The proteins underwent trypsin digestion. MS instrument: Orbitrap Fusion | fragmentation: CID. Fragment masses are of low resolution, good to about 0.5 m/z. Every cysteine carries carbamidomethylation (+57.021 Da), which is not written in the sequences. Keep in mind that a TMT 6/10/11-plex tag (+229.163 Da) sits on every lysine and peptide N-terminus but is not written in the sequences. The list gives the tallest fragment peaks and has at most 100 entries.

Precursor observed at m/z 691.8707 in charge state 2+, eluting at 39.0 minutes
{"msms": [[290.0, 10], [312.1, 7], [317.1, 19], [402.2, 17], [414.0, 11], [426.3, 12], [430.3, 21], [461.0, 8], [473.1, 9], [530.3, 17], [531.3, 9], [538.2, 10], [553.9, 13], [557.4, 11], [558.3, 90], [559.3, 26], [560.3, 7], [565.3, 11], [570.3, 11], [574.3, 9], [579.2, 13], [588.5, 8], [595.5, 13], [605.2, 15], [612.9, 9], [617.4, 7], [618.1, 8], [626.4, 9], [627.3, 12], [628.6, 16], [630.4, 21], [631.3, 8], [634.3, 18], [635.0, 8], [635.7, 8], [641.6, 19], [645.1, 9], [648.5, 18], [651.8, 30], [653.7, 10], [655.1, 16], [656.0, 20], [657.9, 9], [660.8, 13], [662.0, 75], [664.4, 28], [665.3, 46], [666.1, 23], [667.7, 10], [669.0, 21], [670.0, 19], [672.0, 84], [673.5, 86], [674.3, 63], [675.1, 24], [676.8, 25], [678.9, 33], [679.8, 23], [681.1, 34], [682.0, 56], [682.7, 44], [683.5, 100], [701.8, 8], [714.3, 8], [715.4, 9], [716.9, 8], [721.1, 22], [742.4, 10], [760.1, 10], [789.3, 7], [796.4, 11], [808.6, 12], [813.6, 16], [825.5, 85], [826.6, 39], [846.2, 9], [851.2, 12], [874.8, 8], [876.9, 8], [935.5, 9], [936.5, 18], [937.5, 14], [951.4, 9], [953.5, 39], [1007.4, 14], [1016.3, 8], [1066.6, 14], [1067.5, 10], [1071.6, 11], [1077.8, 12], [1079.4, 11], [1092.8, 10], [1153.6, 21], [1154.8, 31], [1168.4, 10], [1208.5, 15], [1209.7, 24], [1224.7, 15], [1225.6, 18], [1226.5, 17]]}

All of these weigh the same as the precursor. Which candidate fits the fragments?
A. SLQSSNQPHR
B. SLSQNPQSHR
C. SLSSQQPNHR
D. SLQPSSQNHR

Final answer: D, SLQPSSQNHR. Matched b and y fragment ions: 13 for A, 9 for B, 10 for C and 15 for D.

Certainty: 99%
Interpreted peaks: b3+ at 558.3 | y7+ at 825.5 | prec-H2O++ at 682.7 | y7+ iso1 at 826.6 | y8+ at 953.5 | b3+ iso1 at 559.3 | b2+ at 430.3 | b1+ at 317.1 | a3+ at 530.3 | a2+ at 402.2 | y9+ at 1066.6 | a4+ at 627.3 | y3+ at 426.3 | b8+ at 1071.6 | y9+ iso1 at 1067.5 | b5+ at 742.4 | y2+ at 312.1